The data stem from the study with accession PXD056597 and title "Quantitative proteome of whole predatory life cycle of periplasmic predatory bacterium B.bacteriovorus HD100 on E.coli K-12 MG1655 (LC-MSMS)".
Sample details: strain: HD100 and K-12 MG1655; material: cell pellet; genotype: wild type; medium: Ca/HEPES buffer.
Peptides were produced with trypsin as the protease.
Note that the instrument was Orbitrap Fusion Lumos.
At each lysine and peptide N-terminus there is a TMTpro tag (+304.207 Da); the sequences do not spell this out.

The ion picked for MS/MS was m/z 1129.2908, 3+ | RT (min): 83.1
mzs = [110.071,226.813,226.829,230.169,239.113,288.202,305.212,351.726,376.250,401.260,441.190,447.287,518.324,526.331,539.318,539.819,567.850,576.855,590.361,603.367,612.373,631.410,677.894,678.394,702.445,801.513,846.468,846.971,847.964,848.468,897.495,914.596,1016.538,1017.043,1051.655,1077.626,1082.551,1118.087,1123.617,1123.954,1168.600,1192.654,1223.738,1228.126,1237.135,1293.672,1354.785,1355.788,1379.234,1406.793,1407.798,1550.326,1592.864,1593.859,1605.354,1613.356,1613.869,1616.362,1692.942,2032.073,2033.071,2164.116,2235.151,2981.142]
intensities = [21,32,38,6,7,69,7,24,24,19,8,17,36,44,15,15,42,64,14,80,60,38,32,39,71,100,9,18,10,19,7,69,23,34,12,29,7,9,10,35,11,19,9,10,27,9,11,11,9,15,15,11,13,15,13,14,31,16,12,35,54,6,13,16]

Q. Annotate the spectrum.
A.
y2 +LR: 288.202
y6: 1077.626
y6^2+: 539.318
y7 +D: 1192.654
y9 +TI: 1406.793
y10 +W: 1592.864
y11^2+ +V: 846.468
y15: 2032.073
y15^2+: 1016.538
b1 +A: 376.250
b2 +A: 447.287
b3 +A: 518.324
b4 +I: 631.410
b5 +A: 702.445
b6 +V: 801.513
b7 +I: 914.596
b8 +H: 1051.655
b8^2+: 526.331
b9^2+ +T: 576.855
b10 +A: 1223.738
b10^2+: 612.373
b11 +M: 1354.785
b11^2+: 677.894
b15^2+: 847.964
b16^2+ +V: 897.495
y19-17^2+: 1228.126
b9-18^2+: 567.850
b10-18^2+: 603.367
prec-17^3+: 1123.617
int HT: 239.113
int HTAM: 441.190
Imm-H: 110.071
tag ion: 305.212
y6^2+ iso1: 539.819
b11^2+ iso1: 678.394
b15^2+ iso1: 848.468
y15^2+ iso1: 1017.043
prec-17^3+ iso1: 1123.954
b11 iso1: 1355.788
y9 iso1: 1407.798
y10 iso1: 1593.859
y15 iso1: 2033.071

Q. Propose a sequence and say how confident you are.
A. AAAIAVIHTAMPAGDVWTIDQNKDLR
Confidence: 99%
Alternative assignments: n/a